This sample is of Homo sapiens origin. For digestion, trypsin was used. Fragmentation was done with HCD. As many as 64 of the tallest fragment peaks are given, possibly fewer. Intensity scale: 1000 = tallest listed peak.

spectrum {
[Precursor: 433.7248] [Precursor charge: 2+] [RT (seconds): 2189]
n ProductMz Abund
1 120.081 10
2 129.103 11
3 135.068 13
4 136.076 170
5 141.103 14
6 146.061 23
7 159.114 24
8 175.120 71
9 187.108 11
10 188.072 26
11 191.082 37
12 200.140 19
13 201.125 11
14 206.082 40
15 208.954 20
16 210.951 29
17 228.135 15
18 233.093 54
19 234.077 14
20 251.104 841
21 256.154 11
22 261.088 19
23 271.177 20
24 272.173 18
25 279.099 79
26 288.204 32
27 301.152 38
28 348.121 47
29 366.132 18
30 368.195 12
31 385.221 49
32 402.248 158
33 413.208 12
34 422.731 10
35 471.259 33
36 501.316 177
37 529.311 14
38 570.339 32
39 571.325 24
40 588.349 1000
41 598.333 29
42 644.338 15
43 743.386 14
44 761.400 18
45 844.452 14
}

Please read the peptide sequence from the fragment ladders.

The precursor appears at m/z 433.7248 with charge 2+; its neutral mass is 865.435 Da.

Series: y; read from: C-terminus; start: water plus a proton (19.018):
y1 175.120: +156.102 = R
y2 288.204: +113.084 = L/I
y3 402.248: +114.044 = N
y4 501.316: +99.068 = V
y5 588.349: +87.033 = S
The whole peptide (MH+) lies 278.09 above the last y ion, matching possibly D + Y, or F + M, or M + M(+15.99)

b-ion series, N-terminus onward, starting at 1.007 (a proton):
b2 279.099: +278.092 = possibly D + Y, or F + M, or M + M(+15.99)
b3 366.132: +87.033 = S

Combined: [278.092 Da]SVNLR. These steps give only the mass of each gap. Any L could be I.

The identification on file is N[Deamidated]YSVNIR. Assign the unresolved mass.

N[Deamidated]Y accounts for the 278.092 gap (calc. 278.090).
Total: 865.429 Da calculated, 865.435 Da from the precursor.

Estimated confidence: 99%
Peaks accounted for: y5 = 588.349; a2 = 251.104; y4 = 501.316; imm(Y) = 136.076; y3 = 402.248; b2 = 279.099; y1 = 175.120; y3-17 = 385.221; b3-18 = 348.121; internal SVN = 301.152; y2 = 288.204; y5-18 = 570.339; internal SV-28 = 159.114; y5-17 = 571.325; y2-17 = 271.177; internal NI-28 = 200.140; b2-18 = 261.088; b3 = 366.132; internal NI = 228.135; internal SV = 187.108